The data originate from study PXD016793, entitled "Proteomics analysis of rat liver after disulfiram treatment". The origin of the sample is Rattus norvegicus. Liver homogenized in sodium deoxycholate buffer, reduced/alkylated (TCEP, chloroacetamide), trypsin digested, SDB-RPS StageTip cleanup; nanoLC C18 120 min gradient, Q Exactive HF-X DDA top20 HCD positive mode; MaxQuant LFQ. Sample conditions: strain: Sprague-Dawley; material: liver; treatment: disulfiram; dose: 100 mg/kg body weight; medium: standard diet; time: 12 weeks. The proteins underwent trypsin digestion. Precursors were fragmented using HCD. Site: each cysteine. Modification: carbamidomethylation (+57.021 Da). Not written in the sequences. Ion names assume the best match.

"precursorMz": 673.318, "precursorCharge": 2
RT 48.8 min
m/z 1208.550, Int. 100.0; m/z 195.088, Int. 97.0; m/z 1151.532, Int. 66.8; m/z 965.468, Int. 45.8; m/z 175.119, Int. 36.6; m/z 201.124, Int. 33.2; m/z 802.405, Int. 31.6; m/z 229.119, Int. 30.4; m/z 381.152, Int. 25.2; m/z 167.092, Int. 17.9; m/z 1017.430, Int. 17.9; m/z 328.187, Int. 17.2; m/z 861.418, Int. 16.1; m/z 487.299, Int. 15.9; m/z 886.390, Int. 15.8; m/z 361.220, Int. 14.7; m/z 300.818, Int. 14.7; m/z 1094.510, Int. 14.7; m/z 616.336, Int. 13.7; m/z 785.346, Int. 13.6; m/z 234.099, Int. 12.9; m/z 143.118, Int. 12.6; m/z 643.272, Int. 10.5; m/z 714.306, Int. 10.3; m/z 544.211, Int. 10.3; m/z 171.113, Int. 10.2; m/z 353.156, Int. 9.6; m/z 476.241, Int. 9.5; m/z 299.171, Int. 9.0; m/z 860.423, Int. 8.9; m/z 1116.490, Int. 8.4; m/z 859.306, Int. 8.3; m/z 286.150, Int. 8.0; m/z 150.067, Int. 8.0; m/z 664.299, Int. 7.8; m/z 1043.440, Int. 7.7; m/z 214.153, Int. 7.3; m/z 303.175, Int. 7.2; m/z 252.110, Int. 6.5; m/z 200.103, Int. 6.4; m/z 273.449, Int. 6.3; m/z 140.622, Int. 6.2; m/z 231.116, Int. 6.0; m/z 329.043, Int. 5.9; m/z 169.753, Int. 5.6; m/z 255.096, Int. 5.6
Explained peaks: 1208.550 (y11+) | 195.088 (b2+) | 1151.532 (y10+) | 965.468 (y8+) | 175.119 (y1+) | 802.405 (y7+) | 381.152 (b4+) | 167.092 (a2+) | 487.299 (y4+) | 1094.510 (y9+) | 616.336 (y5+) | 234.099 (b3-H2O+) | 544.211 (b5+) | 353.156 (a4+) | 286.150 (y2-NH3+) | 664.299 (parent-H2O++) | 1043.440 (b10+) | 303.175 (y2+) | 252.110 (b3+)
Best hit: HGGEYGEEALQR [good, 90%]
Mods: none | Calculated mass: 1344.6058 Da | Cleavages seen: 9 of 11 | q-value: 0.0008 | Precursor neutral mass: 1344.621 Da | Order not fixed by the main ion series: G6-E7, A9-L10